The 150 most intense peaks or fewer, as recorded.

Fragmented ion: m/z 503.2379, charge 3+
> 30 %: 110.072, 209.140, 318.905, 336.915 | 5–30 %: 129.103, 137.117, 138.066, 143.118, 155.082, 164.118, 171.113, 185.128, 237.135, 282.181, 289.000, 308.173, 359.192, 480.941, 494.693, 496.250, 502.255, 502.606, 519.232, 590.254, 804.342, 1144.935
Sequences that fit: {"HVAVTNM(ox)NEHSSR(+10)": "fairly high"}
Precursor mass error: +3.0 ppm; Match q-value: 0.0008; Measured neutral mass: 1506.692 Da
Fragment ions: imm H at 110.07; internal-VA-CO at 143.12; internal-VA at 171.11; y1 at 185.13; a2 at 209.14; b2 at 237.14; b3 at 308.17; y3 at 359.19; y4 at 496.25

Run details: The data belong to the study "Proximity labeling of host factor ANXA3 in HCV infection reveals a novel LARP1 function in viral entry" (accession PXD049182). SILAC-labeled Huh7.5 cells, biotin labeling, streptavidin pull-down of mixed light/heavy lysates, SDS-PAGE and in-gel trypsin digestion; nanoAcquity C18 60 min gradient, Q Exactive DDA top15 HCD. Sample conditions: organism: Homo sapiens; hepatitis C virus; strain: Huh7.5; material: cell lysate streptavidin pull-down; extract: biotinylated proteins, streptavidin enrichment, in-gel trypsin digest. The sample was digested using trypsin. These are HCD spectra acquired on Q Exactive.